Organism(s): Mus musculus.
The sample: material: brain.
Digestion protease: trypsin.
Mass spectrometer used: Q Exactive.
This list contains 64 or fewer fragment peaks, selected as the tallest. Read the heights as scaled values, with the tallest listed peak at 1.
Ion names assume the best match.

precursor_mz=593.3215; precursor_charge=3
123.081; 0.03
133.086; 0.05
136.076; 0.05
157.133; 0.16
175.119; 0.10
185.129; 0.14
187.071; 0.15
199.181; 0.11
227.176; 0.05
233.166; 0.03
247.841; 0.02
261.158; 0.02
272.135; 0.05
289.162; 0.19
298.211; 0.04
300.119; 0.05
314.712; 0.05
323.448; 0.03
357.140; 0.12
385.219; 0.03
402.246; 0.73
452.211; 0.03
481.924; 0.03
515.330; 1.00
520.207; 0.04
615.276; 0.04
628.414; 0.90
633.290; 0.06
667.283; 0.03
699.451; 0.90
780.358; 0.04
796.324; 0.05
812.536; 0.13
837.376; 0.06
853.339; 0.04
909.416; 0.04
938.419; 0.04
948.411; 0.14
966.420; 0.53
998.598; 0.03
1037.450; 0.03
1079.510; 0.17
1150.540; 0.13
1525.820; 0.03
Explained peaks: 175.119 (y(1) +R) | 289.162 (y(2) +N) | 402.246 (y(3) +L) | 515.330 (y(4) +L) | 628.414 (y(5) +L) | 314.712 (y(5)++) | 699.451 (y(6) +A) | 812.536 (y(7) +I) | 998.598 (y(9) +GE) | 633.290 (b(6)) | 780.358 (b(7) +F) | 837.376 (b(8) +G) | 966.420 (b(9) +E) | 1079.510 (b(10) +I) | 1150.540 (b(11) +A) | 272.135 (y(2)-NH3) | 385.219 (y(3)-NH3) | 452.211 (b(5)-H2O) | 615.276 (b(6)-H2O) | 948.411 (b(9)-H2O) | 938.419 (a(9)) | 157.133 (internal IA-CO) | 185.129 (internal IA) | 187.071 (internal GE) | 199.181 (internal LL-CO) | 227.176 (internal LL) | 298.211 (internal IAL) | 300.119 (internal PSD) | 357.140 (internal GPSD) | 136.076 (Y immonium)
Candidate: LGPSDYFGEIALLLNR (99%)
Monoisotopic mass: 1776.9410 Da | Precursor error: +0.9 ppm | Bond coverage: 10 of 15 | Organism: Mus musculus | Precursor neutral mass: 1776.943 Da | Stretches of unproven order: L1-Y6